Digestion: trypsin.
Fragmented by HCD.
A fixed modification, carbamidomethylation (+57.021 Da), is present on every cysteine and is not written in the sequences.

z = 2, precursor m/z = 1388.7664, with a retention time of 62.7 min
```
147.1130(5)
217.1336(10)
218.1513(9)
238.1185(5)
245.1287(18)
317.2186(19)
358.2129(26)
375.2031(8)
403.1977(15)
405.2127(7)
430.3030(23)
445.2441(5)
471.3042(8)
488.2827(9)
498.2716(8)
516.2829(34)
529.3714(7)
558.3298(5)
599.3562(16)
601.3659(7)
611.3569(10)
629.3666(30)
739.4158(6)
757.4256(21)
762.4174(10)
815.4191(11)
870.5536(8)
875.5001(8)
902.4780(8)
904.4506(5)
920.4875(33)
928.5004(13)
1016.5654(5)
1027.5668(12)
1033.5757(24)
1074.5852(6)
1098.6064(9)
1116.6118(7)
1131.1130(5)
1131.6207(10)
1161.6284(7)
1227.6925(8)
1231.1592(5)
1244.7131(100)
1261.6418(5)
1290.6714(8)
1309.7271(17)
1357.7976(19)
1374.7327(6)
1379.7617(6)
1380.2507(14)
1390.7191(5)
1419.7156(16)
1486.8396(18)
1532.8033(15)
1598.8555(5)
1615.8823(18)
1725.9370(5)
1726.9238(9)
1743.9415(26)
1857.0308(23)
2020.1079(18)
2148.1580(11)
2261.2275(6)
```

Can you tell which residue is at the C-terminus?
Lysine, symbol K.

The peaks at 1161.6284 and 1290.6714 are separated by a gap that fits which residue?
The residue mass of glutamate (E) is 129.0426, which matches the gap of 129.0430.

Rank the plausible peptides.
ASPFLLQYIQEEIPNYRNAVIVAK (confidence 99%)

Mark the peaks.
| m/z | ion |
|---|---|
| 1244.7131 | y11 |
| 516.2829 | b5 |
| 920.4875 | b8 |
| 629.3666 | b6 |
| 1743.9415 | y15 |
| 358.2129 | int(PFL) |
| 1033.5757 | b9 |
| 1857.0308 | y16 |
| 430.3030 | y4 |
| 757.4256 | b7 |
| 1357.7976 | y12 |
| 317.2186 | y3 |
| 1615.8823 | y14 |
| 245.1287 | int(PF) |
| 1486.8396 | y13 |
| 1309.7271 | y22(2+) |
| 1419.7156 | b12 |
| 599.3562 | int(PFLLQ) |
| 403.1977 | b4 |
| 1532.8033 | b13 |
| 1380.2507 | parent-NH3(2+) |
| 2148.1580 | y18 |
| 217.1336 | int(PF-CO) |
| 762.4174 | int(PFLLQY) |
| 611.3569 | b6-H2O |
| 1131.6207 | y19(2+) iso1 |
| 218.1513 | y2 |
| 1726.9238 | y15-NH3 |
| 1227.6925 | y11-NH3 |
| 375.2031 | a4 |
| 498.2716 | b5-H2O |
| 1290.6714 | b11 |
| 870.5536 | y8 |
| 902.4780 | b8-H2O |
| 1161.6284 | b10 |
| 529.3714 | y5 |
| 405.2127 | int(LQY) |
| 1074.5852 | y18(2+) |
| 739.4158 | b7-H2O |
| 1379.7617 | parent-H2O(2+) |
| 2261.2275 | y19 |
| 147.1130 | y1 |
| 238.1185 | b3-H2O |
| 1131.1130 | y19(2+) |
| 445.2441 | int(SPFL) |
| 1598.8555 | y14-NH3 |
| 1725.9370 | y15-H2O |

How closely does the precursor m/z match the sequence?
Taking 1388.7553 as the calculated m/z, the error equals +8.0 ppm.

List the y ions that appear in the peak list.
y1, y2, y3, y4, y5, y8, y11, y12, y13, y14, y15, y16, y18, y19 and y22.

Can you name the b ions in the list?
b4, b5, b6, b7, b8, b9, b10, b11, b12 and b13.

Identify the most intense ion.
The peak at m/z 1244.7131 is y11: the last 11 residues (PNYRNAVIVAK), charge 1+.